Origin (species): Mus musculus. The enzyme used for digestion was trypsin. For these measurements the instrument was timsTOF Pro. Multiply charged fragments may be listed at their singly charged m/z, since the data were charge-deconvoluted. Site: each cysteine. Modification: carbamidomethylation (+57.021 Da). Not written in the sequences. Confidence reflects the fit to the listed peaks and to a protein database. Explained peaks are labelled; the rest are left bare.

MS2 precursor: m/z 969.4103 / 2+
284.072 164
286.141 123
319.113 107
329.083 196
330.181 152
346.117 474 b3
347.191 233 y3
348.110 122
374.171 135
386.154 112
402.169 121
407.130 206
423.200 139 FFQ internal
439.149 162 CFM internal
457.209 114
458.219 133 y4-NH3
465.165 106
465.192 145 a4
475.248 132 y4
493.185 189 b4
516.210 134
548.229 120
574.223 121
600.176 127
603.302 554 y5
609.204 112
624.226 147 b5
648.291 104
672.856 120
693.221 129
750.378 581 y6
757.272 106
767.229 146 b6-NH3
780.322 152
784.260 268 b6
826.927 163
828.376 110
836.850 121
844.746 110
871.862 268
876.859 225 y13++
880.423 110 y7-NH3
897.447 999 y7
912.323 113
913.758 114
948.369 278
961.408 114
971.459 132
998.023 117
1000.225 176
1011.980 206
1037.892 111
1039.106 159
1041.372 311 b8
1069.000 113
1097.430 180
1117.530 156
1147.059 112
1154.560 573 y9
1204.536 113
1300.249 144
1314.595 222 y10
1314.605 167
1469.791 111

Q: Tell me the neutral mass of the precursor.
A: By the relation M = (m/z − 1.00728) × 2, M is 1936.806 Da.

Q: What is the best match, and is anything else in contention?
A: NACFMCWAFFQQEAK (prob. 99%)

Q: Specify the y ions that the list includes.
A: y3, y4, y5, y6, y7, y9, y10 and y13.

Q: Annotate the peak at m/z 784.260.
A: The annotation at m/z 784.260 is b6, which stands for the first 6 residues (NACFMC), charge 1+.

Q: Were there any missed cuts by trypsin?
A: No missed cleavages.

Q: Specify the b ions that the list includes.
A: b3, b4, b5, b6 and b8.